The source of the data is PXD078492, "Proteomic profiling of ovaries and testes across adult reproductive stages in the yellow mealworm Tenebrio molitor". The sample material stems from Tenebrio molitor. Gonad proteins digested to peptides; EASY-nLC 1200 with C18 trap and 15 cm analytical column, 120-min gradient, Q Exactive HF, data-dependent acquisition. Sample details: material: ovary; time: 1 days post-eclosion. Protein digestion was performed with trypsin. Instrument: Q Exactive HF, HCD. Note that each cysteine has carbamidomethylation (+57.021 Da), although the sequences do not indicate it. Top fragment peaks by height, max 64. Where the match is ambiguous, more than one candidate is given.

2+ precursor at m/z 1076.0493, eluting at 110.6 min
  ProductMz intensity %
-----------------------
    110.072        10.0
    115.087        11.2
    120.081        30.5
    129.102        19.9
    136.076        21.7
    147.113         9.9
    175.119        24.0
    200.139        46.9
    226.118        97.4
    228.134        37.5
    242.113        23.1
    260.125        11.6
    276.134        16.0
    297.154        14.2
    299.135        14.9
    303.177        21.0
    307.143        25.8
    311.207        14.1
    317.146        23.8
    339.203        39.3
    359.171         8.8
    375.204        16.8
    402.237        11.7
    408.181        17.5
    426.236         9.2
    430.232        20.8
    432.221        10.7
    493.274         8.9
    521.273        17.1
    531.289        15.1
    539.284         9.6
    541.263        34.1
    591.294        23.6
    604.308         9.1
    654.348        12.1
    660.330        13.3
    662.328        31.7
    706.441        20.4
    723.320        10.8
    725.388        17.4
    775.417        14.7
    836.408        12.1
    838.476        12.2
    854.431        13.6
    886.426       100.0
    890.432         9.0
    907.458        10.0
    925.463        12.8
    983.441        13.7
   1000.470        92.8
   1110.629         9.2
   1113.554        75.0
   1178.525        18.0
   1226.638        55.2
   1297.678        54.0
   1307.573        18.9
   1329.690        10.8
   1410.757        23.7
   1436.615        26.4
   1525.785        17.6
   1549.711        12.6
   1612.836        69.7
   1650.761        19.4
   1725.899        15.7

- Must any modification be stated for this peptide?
  Nope.

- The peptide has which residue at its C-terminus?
  Arginine, R.

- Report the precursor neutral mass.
  The value is 2150.084 Da, the product of (m/z − 1.00728) and 2.

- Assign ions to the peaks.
  175.119: y1 +R | 303.177: y2 +Q | 432.221: y3 +E | 531.289: y4 +V | 660.330: y5 +E | 886.426: y7 +PE | 1000.470: y8 +N | 1113.554: y9 +L | 1226.638: y10 +L | 1297.678: y11 +A | 1410.757: y12 +L | 1525.785: y13 +D | 1612.836: y14 +S | 1725.899: y15 +I | 539.284: b5 | 854.431: b8 +SDL | 925.463: b9 +A | 983.441: y8-NH3 | 521.273: b5-H2O | 836.408: b8-H2O | 907.458: b9-H2O | 200.139: internal LN-CO | 226.118: internal PQ | 228.134: internal LN | 297.154: internal APQ | 339.203: internal PQI | 426.236: internal PQIS | 541.263: internal PQISD | 654.348: internal PQISDL

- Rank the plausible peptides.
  {"EAPQISDLALLNPEEVEQR": "very strong"}

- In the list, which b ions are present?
  b5, b8 and b9.

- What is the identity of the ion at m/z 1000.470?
  m/z 1000.470 corresponds to y8, i.e. the last 8 residues (NPEEVEQR), charge 1+.

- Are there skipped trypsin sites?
  Zero missed sites.

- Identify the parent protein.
  NADH dehydrogenase [ubiquinone] iron-sulfur protein 4, mitochondrial (GEV33_010395, A0A8J6HD02), residues 98 to 116.